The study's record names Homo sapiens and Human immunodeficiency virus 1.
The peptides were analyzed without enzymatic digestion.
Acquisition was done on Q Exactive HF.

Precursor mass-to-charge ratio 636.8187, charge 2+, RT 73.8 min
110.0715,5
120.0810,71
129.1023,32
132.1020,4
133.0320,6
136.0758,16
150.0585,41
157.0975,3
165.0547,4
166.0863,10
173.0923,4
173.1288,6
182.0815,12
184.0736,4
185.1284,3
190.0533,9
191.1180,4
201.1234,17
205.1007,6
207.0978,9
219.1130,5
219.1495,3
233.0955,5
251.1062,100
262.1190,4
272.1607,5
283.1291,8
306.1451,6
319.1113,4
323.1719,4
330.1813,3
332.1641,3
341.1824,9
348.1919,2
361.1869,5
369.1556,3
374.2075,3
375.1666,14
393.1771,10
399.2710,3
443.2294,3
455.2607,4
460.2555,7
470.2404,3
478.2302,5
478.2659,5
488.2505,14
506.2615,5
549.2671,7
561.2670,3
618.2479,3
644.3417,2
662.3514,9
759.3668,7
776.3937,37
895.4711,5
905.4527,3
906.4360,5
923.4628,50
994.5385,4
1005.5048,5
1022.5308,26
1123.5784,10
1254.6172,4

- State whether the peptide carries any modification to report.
  No.

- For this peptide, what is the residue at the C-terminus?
  M, that is, methionine.

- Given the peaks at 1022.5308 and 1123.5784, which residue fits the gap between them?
  A difference of 101.0476 is observed; it matches threonine (T), residue mass 101.0477.

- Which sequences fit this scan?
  {"KSFDALNFVTM": "almost certain, 99%"}

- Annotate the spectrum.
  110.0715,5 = unknown
120.0810,71 = Imm-F
129.1023,32 = unknown
132.1020,4 = unknown
133.0320,6 = unknown
136.0758,16 = unknown
150.0585,41 = y1
157.0975,3 = unknown
165.0547,4 = unknown
166.0863,10 = unknown
173.0923,4 = unknown
173.1288,6 = int(VT-CO)
182.0815,12 = unknown
184.0736,4 = unknown
185.1284,3 = int(AL)
190.0533,9 = unknown
191.1180,4 = unknown
201.1234,17 = int(VT)
205.1007,6 = unknown
207.0978,9 = unknown
219.1130,5 = unknown
219.1495,3 = unknown
233.0955,5 = y2-H2O
251.1062,100 = y2
262.1190,4 = int(NF)
272.1607,5 = unknown
283.1291,8 = unknown
306.1451,6 = unknown
319.1113,4 = unknown
323.1719,4 = unknown
330.1813,3 = int(FVT-H2O)
332.1641,3 = y3-H2O
341.1824,9 = unknown
348.1919,2 = int(FVT)
361.1869,5 = int(NFV)
369.1556,3 = unknown
374.2075,3 = unknown
375.1666,14 = unknown
393.1771,10 = unknown
399.2710,3 = unknown
443.2294,3 = unknown
455.2607,4 = unknown
460.2555,7 = unknown
470.2404,3 = unknown
478.2302,5 = b4
478.2659,5 = unknown
488.2505,14 = unknown
506.2615,5 = unknown
549.2671,7 = b5
561.2670,3 = unknown
618.2479,3 = unknown
644.3417,2 = b6-H2O
662.3514,9 = b6
759.3668,7 = b7-NH3
776.3937,37 = b7
895.4711,5 = a8
905.4527,3 = b8-H2O
906.4360,5 = b8-NH3
923.4628,50 = b8
994.5385,4 = a9
1005.5048,5 = b9-NH3
1022.5308,26 = b9
1123.5784,10 = b10
1254.6172,4 = unknown

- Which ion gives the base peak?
  The peak at m/z 251.1062 is assigned to y2, which represents the last 2 residues (TM), charge 1+.

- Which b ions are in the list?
  b4, b5, b6, b7, b8, b9 and b10.

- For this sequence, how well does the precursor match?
  Calculated m/z 636.8183 implies an error of +0.7 ppm.

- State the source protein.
  3'-5' RNA helicase YTHDC2 (YTHDC2, Q9H6S0, Homo sapiens), residues 712 to 722.